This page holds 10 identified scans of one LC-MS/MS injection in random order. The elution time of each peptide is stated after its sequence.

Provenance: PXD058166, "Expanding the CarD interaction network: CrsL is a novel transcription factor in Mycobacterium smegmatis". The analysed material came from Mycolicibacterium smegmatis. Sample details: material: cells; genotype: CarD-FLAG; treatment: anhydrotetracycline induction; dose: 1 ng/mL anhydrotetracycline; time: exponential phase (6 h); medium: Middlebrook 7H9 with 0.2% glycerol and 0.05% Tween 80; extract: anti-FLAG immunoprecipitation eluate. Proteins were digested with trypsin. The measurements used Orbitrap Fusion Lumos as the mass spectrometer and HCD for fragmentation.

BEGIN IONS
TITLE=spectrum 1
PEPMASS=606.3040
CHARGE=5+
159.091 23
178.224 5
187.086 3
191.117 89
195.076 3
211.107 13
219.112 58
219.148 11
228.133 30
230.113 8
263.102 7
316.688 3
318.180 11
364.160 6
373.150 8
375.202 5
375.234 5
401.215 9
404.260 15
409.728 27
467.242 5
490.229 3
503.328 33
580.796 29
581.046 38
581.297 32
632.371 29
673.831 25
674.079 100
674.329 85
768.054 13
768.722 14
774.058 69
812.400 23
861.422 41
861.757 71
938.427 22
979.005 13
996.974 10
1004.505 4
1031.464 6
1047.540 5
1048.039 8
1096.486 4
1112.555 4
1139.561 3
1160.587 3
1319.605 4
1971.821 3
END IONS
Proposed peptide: AFVQFDPEHTVARPLPDSSDWEVTRK 0.99
Peaks accounted for:
159.09,W immonium
191.12,a2
219.11,b2
228.13,int. VQ
263.10,int. FD
316.69,y5++
318.18,b3
364.16,int. PEH
375.20,int. FVQ
401.22,y6-NH3++
404.26,y3
409.73,y6++
467.24,y7++
490.23,int. VQFD
503.33,y4
632.37,y5
774.06,y20+++
812.40,y21+++
861.42,y22+++
861.76,y22+++ iso1
979.01,y17++
1004.51,b18++
1047.54,y18++
1048.04,y18++ iso1
1160.59,y20++
RT: 43.8 min

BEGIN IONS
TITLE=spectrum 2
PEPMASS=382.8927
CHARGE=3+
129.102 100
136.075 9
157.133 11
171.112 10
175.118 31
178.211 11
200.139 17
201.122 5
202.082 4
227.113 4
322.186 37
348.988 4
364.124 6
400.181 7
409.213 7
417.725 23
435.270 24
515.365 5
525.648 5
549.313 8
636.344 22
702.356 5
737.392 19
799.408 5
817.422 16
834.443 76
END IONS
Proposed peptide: LAKPTSNLFR 0.99
Peaks accounted for:
157.13,a2
175.12,y1
200.14,int. AK
202.08,int. SN
322.19,y2
400.18,int. PTSN
409.21,y7-NH3++
417.73,y7++
435.27,y3
549.31,y4
636.34,y5
737.39,y6
817.42,y7-NH3
834.44,y7
RT: 23.5 min

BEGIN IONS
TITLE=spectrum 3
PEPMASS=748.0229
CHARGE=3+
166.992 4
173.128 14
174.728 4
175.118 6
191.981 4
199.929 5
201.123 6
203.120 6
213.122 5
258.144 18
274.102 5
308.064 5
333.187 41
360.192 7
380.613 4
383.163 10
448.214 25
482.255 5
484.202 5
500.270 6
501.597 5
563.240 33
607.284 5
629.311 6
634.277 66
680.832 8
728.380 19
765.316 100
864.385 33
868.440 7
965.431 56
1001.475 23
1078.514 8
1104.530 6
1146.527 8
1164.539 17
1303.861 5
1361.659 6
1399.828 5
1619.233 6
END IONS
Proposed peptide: TGVIEEVSADYITVMADDGTR 0.99
Peaks accounted for:
173.13,int. TV-CO
175.12,y1
201.12,int. TV
258.14,b3
274.10,int. SAD
333.19,y3
383.16,y7++
448.21,y4
482.26,b5-H2O
500.27,b5
563.24,y5
629.31,b6
634.28,y6
728.38,b7
765.32,y7
864.39,y8
868.44,b9-H2O
965.43,y9
1001.48,b10
1078.51,y10
1146.53,b11-H2O
1164.54,b11
RT: 66.6 min

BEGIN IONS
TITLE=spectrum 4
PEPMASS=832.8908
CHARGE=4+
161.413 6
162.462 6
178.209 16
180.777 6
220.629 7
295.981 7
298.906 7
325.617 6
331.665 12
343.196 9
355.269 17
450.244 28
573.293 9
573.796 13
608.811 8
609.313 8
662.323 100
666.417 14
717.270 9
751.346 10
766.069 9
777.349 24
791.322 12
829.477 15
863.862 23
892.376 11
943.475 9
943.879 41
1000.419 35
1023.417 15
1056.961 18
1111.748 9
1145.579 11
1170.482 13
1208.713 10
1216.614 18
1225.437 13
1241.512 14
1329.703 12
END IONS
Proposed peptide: KLLPDVYSNDALIC(cam)FNSHAFMDDPDFQR 0.99
Peaks accounted for:
331.67,y5++
355.27,b3
450.24,y3
573.29,b10++
608.81,b11++
609.31,b11++ iso1
662.32,y5
666.42,b6
777.35,y6
829.48,b7
863.86,y14++
892.38,y7
943.88,y15++
1000.42,y16++
1023.42,y8
1056.96,y17++
1145.58,b10
1170.48,y9
1216.61,b11
1241.51,y10
1329.70,b12
RT: 60.4 min

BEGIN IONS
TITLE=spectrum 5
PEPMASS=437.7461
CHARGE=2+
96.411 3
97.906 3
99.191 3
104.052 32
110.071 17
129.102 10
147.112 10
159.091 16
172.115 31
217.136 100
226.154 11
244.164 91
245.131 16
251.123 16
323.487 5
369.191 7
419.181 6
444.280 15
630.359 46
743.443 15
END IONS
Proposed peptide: MLWSLPK 0.99
Peaks accounted for:
104.05,M immonium
129.10,y1-H2O
147.11,y1
159.09,W immonium
217.14,a2
226.15,y2-H2O
244.16,y2
245.13,b2
444.28,y4
630.36,y5
743.44,y6
RT: 46.8 min

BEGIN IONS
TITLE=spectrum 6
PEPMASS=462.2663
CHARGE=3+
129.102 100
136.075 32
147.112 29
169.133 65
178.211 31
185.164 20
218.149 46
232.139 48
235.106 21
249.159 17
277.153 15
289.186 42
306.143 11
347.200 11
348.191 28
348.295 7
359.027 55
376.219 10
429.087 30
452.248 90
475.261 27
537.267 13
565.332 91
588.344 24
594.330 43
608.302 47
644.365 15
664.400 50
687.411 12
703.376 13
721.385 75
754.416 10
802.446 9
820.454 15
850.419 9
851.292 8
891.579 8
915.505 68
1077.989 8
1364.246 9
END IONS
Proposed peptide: ASSKYALVIYAAK 0.99
Peaks accounted for:
129.10,y1-H2O
136.08,Y immonium
147.11,y1
218.15,y2
235.11,int. YA
249.16,int. IY-CO
277.15,int. IY
289.19,y3
306.14,int. YAA
348.19,int. YAL
376.22,int. VIY
452.25,y4
537.27,b5
565.33,y5
608.30,b6
664.40,y6
703.38,b7-H2O
721.39,b7
802.45,b8-H2O
820.45,b8
RT: 31.5 min

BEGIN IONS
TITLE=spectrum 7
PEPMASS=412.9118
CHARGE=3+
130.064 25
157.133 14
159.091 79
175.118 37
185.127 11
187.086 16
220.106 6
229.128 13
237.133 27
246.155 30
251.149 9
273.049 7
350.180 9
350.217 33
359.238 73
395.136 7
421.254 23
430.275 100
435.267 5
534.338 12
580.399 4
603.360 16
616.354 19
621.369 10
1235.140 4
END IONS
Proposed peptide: VHLALSWALAR 0.99
Peaks accounted for:
157.13,int. LA-CO
159.09,W immonium
175.12,y1
185.13,int. LA
229.13,y2-NH3
237.13,b2
246.16,y2
251.15,int. HL
350.22,b3
359.24,y3
421.25,b4
430.28,y4
435.27,int. HLAL
534.34,b5
603.36,b6-H2O
616.35,y5
621.37,b6
RT: 45.9 min

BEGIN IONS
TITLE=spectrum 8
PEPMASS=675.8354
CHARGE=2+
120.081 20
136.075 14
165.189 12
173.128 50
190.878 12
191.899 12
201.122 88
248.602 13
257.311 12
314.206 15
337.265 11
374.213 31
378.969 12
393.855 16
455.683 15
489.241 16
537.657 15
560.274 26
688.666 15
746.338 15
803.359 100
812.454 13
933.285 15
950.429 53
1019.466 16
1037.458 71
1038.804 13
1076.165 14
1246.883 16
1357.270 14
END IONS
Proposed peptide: SLLSFGADADAQR 0.99
Peaks accounted for:
120.08,F immonium
173.13,a2
201.12,b2
314.21,b3
374.21,y3
489.24,y4
560.27,y5
746.34,y7
803.36,y8
950.43,y9
1037.46,y10
RT: 43.2 min

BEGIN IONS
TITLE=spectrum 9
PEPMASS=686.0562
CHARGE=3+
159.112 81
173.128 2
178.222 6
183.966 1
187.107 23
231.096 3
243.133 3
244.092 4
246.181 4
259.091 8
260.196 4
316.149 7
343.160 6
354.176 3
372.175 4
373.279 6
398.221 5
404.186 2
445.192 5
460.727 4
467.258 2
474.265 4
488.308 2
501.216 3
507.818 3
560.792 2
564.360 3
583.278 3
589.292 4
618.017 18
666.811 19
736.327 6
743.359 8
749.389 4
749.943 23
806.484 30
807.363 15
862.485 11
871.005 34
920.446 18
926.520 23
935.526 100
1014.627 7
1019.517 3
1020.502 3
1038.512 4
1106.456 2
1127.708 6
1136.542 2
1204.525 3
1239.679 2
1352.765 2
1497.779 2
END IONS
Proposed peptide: SVEELEELLKERLDLIK 0.99
Peaks accounted for:
159.11,a2
187.11,b2
231.10,int. EE-CO
243.13,int. EL
259.09,int. EE
260.20,y2
316.15,b3
372.18,int. EEL
373.28,y3
445.19,b4
488.31,y4
501.22,int. EELE
507.82,y8++
564.36,y9++
749.94,y12++
806.48,y13++
862.49,y14-NH3++
871.01,y14++
926.52,y15-H2O++
935.53,y15++
1014.63,y8
1127.71,y9
Likely co-fragmented peptide: QTPQQIVDQVLAM(ox)DEGLR/3 at m/z 686.35, with y4 474.27, b5 583.28, y5 589.29, y6 736.33, y7 807.36, y8 920.45, y9 1019.52, b9 1038.51
RT: 65.1 min

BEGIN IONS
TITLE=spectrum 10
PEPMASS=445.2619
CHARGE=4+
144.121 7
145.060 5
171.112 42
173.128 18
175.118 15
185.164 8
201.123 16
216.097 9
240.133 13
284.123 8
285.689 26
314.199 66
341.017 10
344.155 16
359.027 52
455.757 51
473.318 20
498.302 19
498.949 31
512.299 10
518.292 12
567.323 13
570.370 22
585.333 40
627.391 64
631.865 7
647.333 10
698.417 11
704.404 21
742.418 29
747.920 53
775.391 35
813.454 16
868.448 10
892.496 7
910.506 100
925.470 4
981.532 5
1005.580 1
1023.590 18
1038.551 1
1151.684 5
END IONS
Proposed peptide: AVISGAQKLPADGPAVKR 0.99
Peaks accounted for:
145.06,int. SG
171.11,b2
173.13,int. IS-CO
175.12,y1
201.12,int. IS
216.10,int. SGA
284.12,int. PAD
285.69,y5++
314.20,y6++
344.16,int. SGAQ
455.76,y9++
473.32,y4
498.95,y15+++
512.30,y10++
570.37,y5
627.39,y6
631.87,y12-NH3++
704.40,y14++
742.42,y7
747.92,y15++
813.45,y8
892.50,y9-H2O
910.51,y9
1005.58,y10-H2O
1023.59,y10
1151.68,y11
RT: 20.2 min